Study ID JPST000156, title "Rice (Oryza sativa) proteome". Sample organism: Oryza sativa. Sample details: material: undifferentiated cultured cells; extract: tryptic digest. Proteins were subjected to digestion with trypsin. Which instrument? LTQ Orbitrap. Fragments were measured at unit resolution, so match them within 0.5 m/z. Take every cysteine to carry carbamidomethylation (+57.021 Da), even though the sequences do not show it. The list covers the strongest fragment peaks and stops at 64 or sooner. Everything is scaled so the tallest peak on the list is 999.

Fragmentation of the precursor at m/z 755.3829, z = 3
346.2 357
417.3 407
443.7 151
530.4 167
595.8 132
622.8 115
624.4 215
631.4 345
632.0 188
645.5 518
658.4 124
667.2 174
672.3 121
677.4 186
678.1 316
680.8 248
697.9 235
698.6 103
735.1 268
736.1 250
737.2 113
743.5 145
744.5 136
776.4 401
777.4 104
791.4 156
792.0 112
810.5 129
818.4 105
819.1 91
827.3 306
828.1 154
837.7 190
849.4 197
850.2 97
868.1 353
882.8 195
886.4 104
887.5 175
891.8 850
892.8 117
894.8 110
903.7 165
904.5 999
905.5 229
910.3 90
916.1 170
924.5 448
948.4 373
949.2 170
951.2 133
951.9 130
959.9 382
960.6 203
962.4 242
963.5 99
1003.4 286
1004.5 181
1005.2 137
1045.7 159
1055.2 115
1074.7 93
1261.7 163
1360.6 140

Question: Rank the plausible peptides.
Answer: SELKDLYINNAVQMDIAGNR (confidence 0.99)

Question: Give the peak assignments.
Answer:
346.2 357 y3
417.3 407 y4
443.7 151 n/a
530.4 167 y5
595.8 132 b10++
622.8 115 n/a
624.4 215 n/a
631.4 345 b11++
632.0 188 n/a
645.5 518 y6
658.4 124 n/a
667.2 174 n/a
672.3 121 n/a
677.4 186 n/a
678.1 316 n/a
680.8 248 b12++
697.9 235 n/a
698.6 103 n/a
735.1 268 n/a
736.1 250 n/a
737.2 113 n/a
743.5 145 n/a
744.5 136 n/a
776.4 401 y7
777.4 104 y7 M+1
791.4 156 n/a
792.0 112 n/a
810.5 129 b14++
818.4 105 n/a
819.1 91 n/a
827.3 306 n/a
828.1 154 n/a
837.7 190 n/a
849.4 197 b7
850.2 97 b7 M+1
868.1 353 b15++
882.8 195 n/a
886.4 104 y8-H2O
887.5 175 y8-NH3
891.8 850 n/a
892.8 117 n/a
894.8 110 n/a
903.7 165 n/a
904.5 999 y8
905.5 229 y8 M+1
910.3 90 n/a
916.1 170 n/a
924.5 448 b16++
948.4 373 n/a
949.2 170 n/a
951.2 133 b17-H2O++
951.9 130 n/a
959.9 382 b17++
960.6 203 n/a
962.4 242 b8
963.5 99 b8 M+1
1003.4 286 y9
1004.5 181 y9 M+1
1005.2 137 n/a
1045.7 159 b19++
1055.2 115 n/a
1074.7 93 y10
1261.7 163 b11
1360.6 140 b12

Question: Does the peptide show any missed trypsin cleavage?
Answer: Count: 1. Location: after K4.

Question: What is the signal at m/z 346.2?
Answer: Identity of m/z 346.2: y3 - the last 3 residues (GNR), charge 1+.

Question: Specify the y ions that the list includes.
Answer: y3, y4, y5, y6, y7, y8, y9 and y10.